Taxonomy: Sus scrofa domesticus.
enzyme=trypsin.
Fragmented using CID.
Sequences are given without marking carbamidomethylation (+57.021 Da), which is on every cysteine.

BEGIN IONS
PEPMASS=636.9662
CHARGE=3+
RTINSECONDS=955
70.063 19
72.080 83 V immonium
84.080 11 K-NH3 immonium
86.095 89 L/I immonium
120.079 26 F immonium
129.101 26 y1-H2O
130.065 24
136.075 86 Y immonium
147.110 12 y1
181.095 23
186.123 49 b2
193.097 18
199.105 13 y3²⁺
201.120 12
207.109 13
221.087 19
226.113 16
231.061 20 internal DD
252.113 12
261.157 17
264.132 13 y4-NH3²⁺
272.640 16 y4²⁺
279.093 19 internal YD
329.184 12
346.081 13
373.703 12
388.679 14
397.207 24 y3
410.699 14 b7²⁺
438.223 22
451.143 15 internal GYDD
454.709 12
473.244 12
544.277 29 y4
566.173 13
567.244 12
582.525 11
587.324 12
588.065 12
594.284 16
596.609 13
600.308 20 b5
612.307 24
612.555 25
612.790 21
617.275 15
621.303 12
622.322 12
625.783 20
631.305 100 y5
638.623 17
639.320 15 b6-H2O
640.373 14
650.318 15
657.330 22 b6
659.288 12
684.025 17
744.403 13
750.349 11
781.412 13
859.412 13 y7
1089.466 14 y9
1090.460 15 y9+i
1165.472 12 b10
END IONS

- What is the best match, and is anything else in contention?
  GKEWVGYDDDISFSYK (prob. 0.99)